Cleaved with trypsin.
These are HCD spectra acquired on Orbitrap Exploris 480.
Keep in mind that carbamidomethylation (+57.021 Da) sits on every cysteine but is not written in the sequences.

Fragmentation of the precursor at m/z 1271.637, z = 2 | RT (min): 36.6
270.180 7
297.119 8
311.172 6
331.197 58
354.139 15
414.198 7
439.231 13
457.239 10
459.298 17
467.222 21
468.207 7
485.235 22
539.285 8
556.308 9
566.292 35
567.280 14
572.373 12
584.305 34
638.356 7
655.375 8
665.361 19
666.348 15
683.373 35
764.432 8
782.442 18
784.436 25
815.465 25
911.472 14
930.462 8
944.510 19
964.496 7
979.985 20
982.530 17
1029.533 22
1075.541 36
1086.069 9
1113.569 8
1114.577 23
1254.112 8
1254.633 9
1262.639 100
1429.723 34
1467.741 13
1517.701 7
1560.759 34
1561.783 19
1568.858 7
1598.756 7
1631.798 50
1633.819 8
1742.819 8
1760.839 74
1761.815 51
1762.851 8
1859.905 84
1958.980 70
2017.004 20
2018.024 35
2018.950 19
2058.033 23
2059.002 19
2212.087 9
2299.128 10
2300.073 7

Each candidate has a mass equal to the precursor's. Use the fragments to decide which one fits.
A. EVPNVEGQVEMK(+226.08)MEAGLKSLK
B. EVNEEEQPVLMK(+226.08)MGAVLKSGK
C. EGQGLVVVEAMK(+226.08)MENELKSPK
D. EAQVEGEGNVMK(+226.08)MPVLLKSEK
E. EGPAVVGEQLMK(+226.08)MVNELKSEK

Option: C; peptide: EGQGLVVVEAMK(+226.08)MENELKSPK.

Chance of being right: 0.90
Fragment assignments:
m/z 1262.639: prec-18^2
m/z 1859.905: y14
m/z 1760.839: y13
m/z 1958.980: y15
m/z 331.197: y3
m/z 1631.798: y12
m/z 1075.541: y9
m/z 683.373: b7
m/z 566.292: b6-18
m/z 1560.759: y11
m/z 584.305: b6
m/z 1429.723: y10
m/z 815.465: y7
m/z 1114.577: y18^2
m/z 2058.033: y16
m/z 485.235: b5
m/z 1029.533: y16^2
m/z 467.222: b5-18
m/z 979.985: y15^2
m/z 944.510: y8
m/z 665.361: b7-18
m/z 782.442: b8
m/z 982.530: b10
m/z 459.298: y4
m/z 354.139: b4-18
m/z 666.348: b7-17
m/z 567.280: b6-17
m/z 911.472: b9
m/z 1467.741: b12
m/z 572.373: y5
m/z 2299.128: b19
m/z 457.239: a5
m/z 556.308: a6
m/z 1086.069: y17^2
m/z 2212.087: b18
m/z 297.119: b3-18
m/z 764.432: b8-18
m/z 1742.819: y13-18
m/z 1113.569: b11
m/z 655.375: a7
m/z 930.462: y14^2
m/z 964.496: b10-18
m/z 468.207: b5-17
m/z 270.180: internal GLV
m/z 1598.756: b13